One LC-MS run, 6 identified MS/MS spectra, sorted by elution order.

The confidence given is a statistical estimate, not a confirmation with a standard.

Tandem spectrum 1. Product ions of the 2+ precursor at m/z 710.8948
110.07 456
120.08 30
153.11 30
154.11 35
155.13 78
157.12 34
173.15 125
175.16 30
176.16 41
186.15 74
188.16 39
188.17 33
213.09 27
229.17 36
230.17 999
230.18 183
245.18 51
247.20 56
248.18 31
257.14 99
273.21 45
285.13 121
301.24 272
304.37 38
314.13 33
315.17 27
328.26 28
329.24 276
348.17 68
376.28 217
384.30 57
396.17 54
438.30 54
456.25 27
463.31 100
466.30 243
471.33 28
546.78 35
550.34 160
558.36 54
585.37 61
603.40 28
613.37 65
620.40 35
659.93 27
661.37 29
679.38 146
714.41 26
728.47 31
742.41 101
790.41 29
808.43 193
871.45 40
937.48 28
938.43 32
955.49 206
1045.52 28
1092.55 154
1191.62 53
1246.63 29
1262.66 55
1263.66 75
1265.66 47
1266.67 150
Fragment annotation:
376.28  y1
463.31  y2
550.34  y3
679.38  y4
808.43  y5
955.49  y6
1092.55  y7
546.78  y7++
329.24  b1
466.30  b2
613.37  b3
742.41  b4
871.45  b5
1045.52  b7
661.37  y4-H2O
790.41  y5-H2O
937.48  y6-H2O
301.24  a1
438.30  a2
585.37  a3
714.41  a4
257.14  internal-HF-CO
285.13  internal-HF
110.07  Imm-H
120.08  Imm-F
230.17  tag ion
Plausible peptides:
1. [+229.1629]-VHFEESSK[+229.1629] | high
Formula: C58[13C]8H103N13[15N]2O19
Bond coverage: 7 of 7
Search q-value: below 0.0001
Observed mass: 1419.775 Da

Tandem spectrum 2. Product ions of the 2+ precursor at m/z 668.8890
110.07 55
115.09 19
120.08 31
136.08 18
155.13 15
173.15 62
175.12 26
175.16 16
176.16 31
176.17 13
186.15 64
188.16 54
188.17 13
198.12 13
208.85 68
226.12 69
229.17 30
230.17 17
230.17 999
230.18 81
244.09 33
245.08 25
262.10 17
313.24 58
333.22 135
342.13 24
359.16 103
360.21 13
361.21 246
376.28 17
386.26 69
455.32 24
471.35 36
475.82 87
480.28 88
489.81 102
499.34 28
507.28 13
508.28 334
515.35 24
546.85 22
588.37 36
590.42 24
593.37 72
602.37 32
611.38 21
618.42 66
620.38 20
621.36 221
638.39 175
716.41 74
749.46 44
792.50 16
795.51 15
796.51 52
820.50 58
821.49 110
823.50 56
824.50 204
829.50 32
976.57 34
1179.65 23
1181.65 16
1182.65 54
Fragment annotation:
262.10  y2
359.16  y3
716.41  y4
829.50  y5
976.57  y6
361.21  b1
508.28  b2
621.36  b3
489.81  b4++
602.37  b6++
244.09  y2-H2O
245.08  y2-NH3
342.13  y3-NH3
333.22  a1
480.28  a2
593.37  a3
618.42  internal-FLK[+229.1629]
120.08  Imm-F
230.17  tag ion
Plausible peptides:
1. [+229.1629]-MFLK[+229.1629]PQD | high
Formula: C56[13C]8H103N11[15N]2O15S
Bond coverage: 6 of 6
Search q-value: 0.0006
Observed mass: 1335.763 Da

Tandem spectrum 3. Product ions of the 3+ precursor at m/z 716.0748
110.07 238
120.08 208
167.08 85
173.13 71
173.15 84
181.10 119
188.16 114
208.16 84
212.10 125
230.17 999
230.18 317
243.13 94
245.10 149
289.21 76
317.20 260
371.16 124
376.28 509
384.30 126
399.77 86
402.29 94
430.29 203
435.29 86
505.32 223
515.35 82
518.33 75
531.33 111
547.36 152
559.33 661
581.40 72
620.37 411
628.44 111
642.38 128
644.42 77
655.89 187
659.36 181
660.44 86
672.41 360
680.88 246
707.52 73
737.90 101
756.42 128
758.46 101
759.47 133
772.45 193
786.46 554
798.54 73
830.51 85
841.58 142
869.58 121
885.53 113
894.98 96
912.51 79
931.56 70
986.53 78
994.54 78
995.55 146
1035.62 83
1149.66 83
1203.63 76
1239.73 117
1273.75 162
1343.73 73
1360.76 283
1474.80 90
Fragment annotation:
376.28  y1
1035.62  y7
1149.66  y8
1360.76  y10
680.88  y10++
1474.80  y11
737.90  y11++
317.20  b1
430.29  b2
559.33  b3
672.41  b4
786.46  b5
515.35  y2-NH3
628.44  y3-NH3
759.47  y4-NH3
830.51  y5-NH3
931.56  y6-NH3
1343.73  y10-NH3
289.21  a1
402.29  a2
531.33  a3
644.42  a4
758.46  a5
230.17  tag ion
Plausible peptides:
1. [+229.1629]-SLELNPNNSTAMLRK[+229.1629] | high
Formula: C86[13C]8H162N24[15N]2O28S
Bond coverage: 8 of 14
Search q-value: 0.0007
Observed mass: 2145.203 Da

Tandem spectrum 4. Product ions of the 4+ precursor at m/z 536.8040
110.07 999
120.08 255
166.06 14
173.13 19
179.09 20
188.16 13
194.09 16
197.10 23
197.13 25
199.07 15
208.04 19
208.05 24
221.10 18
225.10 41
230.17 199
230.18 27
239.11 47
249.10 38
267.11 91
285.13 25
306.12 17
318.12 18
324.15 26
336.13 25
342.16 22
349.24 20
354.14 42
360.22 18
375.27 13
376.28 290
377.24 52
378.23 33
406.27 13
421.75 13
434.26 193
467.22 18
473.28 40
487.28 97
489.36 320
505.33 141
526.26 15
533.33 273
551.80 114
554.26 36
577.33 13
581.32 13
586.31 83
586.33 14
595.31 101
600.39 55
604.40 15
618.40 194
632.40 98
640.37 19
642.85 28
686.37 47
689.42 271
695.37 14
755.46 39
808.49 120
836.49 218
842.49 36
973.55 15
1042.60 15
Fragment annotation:
376.28  y1
489.36  y2
618.40  y3
755.46  y4
378.23  y4++
842.49  y5
421.75  y5++
1042.60  y7
586.33  y8++
377.24  b1
434.26  b2
533.33  b3
632.40  b4
689.42  b5
836.49  b6
973.55  b7
487.28  b7++
551.80  b8++
595.31  b9++
695.37  b11++
600.39  y3-H2O
577.33  y8-H2O++
586.31  b9-H2O++
642.85  b10-H2O++
686.37  b11-H2O++
349.24  a1
406.27  a2
505.33  a3
604.40  a4
808.49  a6
197.10  internal-SH-CO
225.10  internal-SH
239.11  internal-HE-CO
249.10  internal-HE-H2O
267.11  internal-HE
285.13  internal-FH
336.13  internal-HES-H2O
342.16  internal-GFH
354.14  internal-HES
467.22  internal-HESL
110.07  Imm-H
120.08  Imm-F
230.17  tag ion
Plausible peptides:
1. [+229.1629]-FGVVGFHESLSHELK[+229.1629] | high
Formula: C94[13C]8H156N22[15N]2O26
Bond coverage: 14 of 14
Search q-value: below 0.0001
Observed mass: 2143.187 Da

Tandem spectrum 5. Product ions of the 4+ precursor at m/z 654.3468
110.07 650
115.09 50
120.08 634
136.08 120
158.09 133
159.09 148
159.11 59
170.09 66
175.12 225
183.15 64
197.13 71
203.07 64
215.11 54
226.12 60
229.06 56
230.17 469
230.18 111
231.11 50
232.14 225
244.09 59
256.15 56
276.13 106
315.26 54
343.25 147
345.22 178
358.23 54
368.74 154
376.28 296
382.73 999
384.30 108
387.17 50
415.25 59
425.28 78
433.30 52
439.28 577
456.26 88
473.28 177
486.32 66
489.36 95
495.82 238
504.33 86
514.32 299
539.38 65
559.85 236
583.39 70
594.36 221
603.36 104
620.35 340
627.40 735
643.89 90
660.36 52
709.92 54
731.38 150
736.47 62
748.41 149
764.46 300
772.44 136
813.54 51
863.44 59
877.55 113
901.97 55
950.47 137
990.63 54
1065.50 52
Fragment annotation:
175.12  y1
232.14  y2
345.22  y3
473.28  y4
620.35  y5
748.41  y6
863.44  y7
950.47  y8
1065.50  y9
358.23  b1
415.25  b2
514.32  b3
627.40  b4
764.46  b5
382.73  b5++
877.55  b6
439.28  b6++
990.63  b7
495.82  b7++
559.85  b8++
603.36  b9++
709.92  b11++
158.09  y1-NH3
215.11  y2-NH3
456.26  y4-NH3
731.38  y6-NH3
594.36  b9-H2O++
643.89  b10-H2O++
486.32  a3
736.47  a5
203.07  internal-DS
244.09  internal-DQ
276.13  internal-QF
110.07  Imm-H
120.08  Imm-F
230.17  tag ion
Plausible peptides:
1. [+229.1629]-QGVLHLLQSVNMDSDQFQLGR | high
Formula: C110[13C]4H185N32[15N]O35S
Bond coverage: 19 of 20
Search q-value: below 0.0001
Observed mass: 2613.358 Da

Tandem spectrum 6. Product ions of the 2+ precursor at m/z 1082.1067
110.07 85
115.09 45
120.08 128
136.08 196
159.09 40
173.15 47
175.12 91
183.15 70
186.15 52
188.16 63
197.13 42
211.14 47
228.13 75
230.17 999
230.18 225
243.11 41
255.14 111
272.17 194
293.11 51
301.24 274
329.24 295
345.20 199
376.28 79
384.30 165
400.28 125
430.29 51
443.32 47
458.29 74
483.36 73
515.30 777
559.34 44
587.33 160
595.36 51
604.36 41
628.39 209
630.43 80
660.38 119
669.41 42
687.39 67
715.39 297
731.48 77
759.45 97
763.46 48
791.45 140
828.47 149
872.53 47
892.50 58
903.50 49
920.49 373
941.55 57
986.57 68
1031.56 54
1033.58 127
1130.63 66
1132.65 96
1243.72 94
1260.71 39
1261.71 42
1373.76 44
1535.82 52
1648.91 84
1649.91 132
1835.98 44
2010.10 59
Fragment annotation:
175.12  y1
272.17  y2
669.41  y6
903.50  y8
1031.56  y9
1130.63  y10
1243.72  y11
1535.82  y13
1648.91  y14
329.24  b1
400.28  b2
515.30  b3
628.39  b4
791.45  b5
920.49  b6
1033.58  b7
1132.65  b8
1260.71  b9
255.14  y2-NH3
595.36  y5-NH3
301.24  a1
763.46  a5
892.50  a6
183.15  internal-IP-CO
211.14  internal-IP
228.13  internal-VQ
243.11  internal-AGN
293.11  internal-YE
136.08  Imm-Y
230.17  tag ion
1261.71  b9 13C
1649.91  y14 13C
Plausible peptides:
1. [+229.1629]-VADLYELVQYAGNIIPR | high
Formula: C97[13C]4H160N23[15N]O28
Bond coverage: 12 of 16
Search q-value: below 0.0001
Observed mass: 2162.199 Da

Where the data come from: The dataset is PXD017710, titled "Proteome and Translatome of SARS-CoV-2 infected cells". In terms of species, the sample is from Homo sapiens. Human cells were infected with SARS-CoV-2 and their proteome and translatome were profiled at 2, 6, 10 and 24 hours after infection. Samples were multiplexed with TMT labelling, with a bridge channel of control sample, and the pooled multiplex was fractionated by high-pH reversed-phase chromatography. Conditions of this sample: run type: fraction series; material: cells; fraction: 7. The protease used was trypsin. Instrument: Q Exactive HF; fragmentation: HCD.